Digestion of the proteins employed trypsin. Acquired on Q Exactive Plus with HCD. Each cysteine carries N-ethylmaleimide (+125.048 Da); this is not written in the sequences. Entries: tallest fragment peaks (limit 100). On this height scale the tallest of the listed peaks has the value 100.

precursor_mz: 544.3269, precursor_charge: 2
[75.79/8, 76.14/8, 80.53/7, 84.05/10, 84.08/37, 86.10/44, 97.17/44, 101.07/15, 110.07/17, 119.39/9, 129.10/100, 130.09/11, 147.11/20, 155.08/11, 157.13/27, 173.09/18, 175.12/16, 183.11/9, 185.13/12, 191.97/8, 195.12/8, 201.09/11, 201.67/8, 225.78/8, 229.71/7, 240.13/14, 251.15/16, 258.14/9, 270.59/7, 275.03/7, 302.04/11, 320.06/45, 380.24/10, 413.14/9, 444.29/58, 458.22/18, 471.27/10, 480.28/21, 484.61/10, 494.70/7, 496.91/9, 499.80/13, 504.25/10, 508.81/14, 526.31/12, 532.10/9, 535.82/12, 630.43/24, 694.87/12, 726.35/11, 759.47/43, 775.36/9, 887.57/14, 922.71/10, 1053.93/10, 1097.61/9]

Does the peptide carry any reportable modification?
No modification to report.

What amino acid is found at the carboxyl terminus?
Lysine [K].

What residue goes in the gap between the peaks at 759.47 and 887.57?
Taking the difference yields 128.10, in agreement with lysine (K), residue mass 128.09.

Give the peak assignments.
84.05 imm. E-H2O; 84.08 imm. K-NH3; 86.10 imm. L/I; 129.10 y1-H2O; 130.09 y1-NH3; 147.11 y1; 173.09 a2; 201.09 b2; 380.24 y6^2; 444.29 y7^2; 458.22 b4; 471.27 b8^2; 499.80 y8-H2O^2; 508.81 y8^2; 630.43 y5; 759.47 y6; 887.57 y7

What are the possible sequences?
{"AEKETIIRK": "firm"}

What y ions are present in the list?
y1, y5, y6, y7 and y8.

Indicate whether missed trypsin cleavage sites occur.
2 in total, after K3 and R8.

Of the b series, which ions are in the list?
b2, b4 and b8.